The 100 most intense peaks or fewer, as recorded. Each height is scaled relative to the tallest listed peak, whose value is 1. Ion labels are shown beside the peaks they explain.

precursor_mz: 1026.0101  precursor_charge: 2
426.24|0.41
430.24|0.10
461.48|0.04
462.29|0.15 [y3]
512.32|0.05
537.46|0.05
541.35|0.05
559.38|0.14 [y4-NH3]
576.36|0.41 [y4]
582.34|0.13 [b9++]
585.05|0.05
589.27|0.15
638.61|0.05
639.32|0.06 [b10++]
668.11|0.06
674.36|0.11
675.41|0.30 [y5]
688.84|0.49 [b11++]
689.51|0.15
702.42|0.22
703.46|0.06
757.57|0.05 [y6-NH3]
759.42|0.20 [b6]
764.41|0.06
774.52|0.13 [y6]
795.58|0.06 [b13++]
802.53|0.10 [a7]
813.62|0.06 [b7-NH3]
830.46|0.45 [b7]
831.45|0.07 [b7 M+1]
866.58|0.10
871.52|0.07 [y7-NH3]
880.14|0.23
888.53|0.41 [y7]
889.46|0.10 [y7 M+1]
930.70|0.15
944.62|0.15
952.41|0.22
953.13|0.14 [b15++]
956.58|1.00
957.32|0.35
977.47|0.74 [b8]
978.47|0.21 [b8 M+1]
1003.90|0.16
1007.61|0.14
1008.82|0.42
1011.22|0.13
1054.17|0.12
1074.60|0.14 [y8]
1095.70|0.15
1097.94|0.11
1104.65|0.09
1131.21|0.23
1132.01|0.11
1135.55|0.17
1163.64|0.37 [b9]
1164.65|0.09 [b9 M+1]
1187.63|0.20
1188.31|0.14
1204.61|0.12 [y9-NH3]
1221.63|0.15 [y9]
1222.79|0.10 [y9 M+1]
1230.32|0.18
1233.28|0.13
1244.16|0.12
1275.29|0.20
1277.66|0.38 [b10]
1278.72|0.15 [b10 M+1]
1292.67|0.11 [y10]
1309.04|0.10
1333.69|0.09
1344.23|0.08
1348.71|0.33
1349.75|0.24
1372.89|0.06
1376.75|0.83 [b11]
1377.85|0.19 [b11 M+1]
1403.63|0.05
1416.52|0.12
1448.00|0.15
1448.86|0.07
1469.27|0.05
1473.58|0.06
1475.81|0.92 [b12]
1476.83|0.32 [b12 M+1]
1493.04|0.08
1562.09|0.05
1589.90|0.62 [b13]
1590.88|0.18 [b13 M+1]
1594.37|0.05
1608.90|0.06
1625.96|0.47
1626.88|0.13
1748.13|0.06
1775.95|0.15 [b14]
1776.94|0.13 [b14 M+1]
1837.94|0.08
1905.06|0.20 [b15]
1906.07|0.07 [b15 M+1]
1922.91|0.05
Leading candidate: RPDYINAFWNVVNWEK [confident]
Modifications: none; Elemental formula: C97H135N25O25; Precursor mass error: -0.2 ppm; Explained intensity: 52%; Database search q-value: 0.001; Source protein: superoxide dismutase (sodA_2, A0A9P2YVB5); Location: 93-108; Order taken from the database: R1-N6

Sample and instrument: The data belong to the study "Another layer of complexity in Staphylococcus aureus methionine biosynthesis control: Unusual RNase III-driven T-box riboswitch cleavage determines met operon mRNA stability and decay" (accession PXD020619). Organism: Staphylococcus aureus subsp. aureus str. Newman. Sample details: strain: Newman; material: cells; medium: chemically defined medium without methionine; treatment: methionine addition after methionine deprivation; dose: 10 mM methionine. The digest was prepared with trypsin. MS2 resolution: low (0.5 m/z tolerance).